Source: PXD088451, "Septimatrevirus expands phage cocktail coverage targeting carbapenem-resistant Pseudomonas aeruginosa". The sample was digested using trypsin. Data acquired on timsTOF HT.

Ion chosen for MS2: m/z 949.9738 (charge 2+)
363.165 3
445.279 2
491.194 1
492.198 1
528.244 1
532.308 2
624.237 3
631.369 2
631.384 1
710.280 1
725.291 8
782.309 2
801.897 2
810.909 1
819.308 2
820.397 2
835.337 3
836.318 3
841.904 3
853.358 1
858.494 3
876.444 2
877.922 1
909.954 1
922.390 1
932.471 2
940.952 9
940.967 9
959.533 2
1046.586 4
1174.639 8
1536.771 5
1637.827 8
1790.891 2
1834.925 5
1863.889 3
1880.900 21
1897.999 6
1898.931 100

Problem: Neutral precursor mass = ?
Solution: 1897.933 Da, obtained as 2 × (m/z − 1.00728).

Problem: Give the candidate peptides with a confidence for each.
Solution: FNTM[Oxidation]NTGASTINVSGLGAK
Chance of being right: 99%

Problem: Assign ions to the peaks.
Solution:
  445.279 y5
  532.308 y6
  631.384 y7
  858.494 y9
  1046.586 y11
  1174.639 y13
  1536.771 y16
  1637.827 y17
  876.444 y18++
  363.165 b3
  624.237 b5
  725.291 b6
  782.309 b7
  853.358 b8
  810.909 y17-NH3++
  492.198 b4-H2O
  835.337 b8-H2O
  836.318 b8-NH3
  922.390 b9-H2O
  940.967 parent-H2O++
  1898.931 parent

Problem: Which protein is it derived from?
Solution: Tail fiber protein (A0A6M4B7C7, Pseudomonas phage), residues 302 to 320.

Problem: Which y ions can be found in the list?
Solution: y5, y6, y7, y9, y11, y13, y16, y17 and y18.